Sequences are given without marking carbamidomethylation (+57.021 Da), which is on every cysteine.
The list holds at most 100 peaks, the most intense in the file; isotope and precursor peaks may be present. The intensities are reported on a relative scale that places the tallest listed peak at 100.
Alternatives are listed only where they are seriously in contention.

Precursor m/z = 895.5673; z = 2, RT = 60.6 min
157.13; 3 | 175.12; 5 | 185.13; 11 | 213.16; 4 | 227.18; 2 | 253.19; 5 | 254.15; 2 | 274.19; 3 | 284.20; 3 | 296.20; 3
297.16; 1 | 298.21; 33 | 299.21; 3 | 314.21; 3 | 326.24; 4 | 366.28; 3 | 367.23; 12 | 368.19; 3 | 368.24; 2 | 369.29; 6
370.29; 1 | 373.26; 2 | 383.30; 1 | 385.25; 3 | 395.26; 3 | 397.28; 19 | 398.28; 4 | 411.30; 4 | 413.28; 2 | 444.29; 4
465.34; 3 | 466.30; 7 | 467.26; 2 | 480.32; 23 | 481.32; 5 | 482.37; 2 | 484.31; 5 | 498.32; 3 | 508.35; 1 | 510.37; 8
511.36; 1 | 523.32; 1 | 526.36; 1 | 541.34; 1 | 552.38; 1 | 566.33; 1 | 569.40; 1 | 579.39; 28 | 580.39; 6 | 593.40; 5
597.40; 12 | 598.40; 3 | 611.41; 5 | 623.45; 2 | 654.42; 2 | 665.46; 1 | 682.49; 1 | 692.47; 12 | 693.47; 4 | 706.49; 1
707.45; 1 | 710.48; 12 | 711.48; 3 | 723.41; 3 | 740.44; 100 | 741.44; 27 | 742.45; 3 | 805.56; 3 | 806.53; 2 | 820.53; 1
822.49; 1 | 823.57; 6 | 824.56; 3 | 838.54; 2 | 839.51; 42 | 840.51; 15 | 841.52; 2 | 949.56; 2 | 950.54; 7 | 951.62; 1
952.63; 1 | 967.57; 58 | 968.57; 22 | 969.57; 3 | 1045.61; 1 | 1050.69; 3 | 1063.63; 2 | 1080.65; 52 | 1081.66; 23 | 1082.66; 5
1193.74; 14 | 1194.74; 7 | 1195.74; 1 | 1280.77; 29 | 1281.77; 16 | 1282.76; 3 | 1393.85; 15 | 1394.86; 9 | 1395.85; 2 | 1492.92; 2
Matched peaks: a2 (157.13) | y1 (175.12) | b2 (185.13) | internal-LV (213.16) | internal-LL (227.18) | y2 (274.19) | internal-LSL-H2O (296.20) | internal-PAQ (297.16) | b3 (298.21) | b3 isotope (299.21) | internal-LSL (314.21) | internal-LLV (326.24) | internal-PAQA (368.19) | a4 (369.29) | a4 isotope (370.29) | y3 (373.26) | b4 (397.28) | b4 isotope (398.28) | internal-LVLS (413.28) | y4 (444.29) | a5 (482.37) | b5 (510.37) | internal-PAQAVV (566.33) | a6 (569.40) | b6-H2O (579.39) | b6-H2O isotope (580.39) | b6 (597.40) | b6 isotope (598.40) | a7 (682.49) | b7-H2O (692.47) | b7-H2O isotope (693.47) | b7 (710.48) | b7 isotope (711.48) | y7-NH3 (723.41) | y7 (740.44) | y7 isotope (741.44) | y7 2nd isotope (742.45) | b8-H2O (805.56) | y8-NH3 (822.49) | b8 (823.57) | y8 (839.51) | y8 isotope (840.51) | y8 2nd isotope (841.52) | y9-NH3 (950.54) | b9 (951.62) | b9 isotope (952.63) | y9 (967.57) | y9 isotope (968.57) | y9 2nd isotope (969.57) | b10 (1050.69) | y10-NH3 (1063.63) | y10 (1080.65) | y10 isotope (1081.66) | y10 2nd isotope (1082.66) | y11 (1193.74) | y11 isotope (1194.74) | y11 2nd isotope (1195.74) | y12 (1280.77) | y12 isotope (1281.77) | y13 (1393.85) | y13 isotope (1394.86) | y13 2nd isotope (1395.85) | y14 (1492.92)
Candidate sequences: {"ALLVLSLLQVPAQAVVR": 0.99}
PTMs: none
Theoretical neutral mass: 1789.1189 Da
Precursor error: +0.6 ppm
Share of listed intensity explained: 85%

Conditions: Sample: Homo sapiens. The proteins underwent trypsin digestion. Precursor fragmentation: HCD.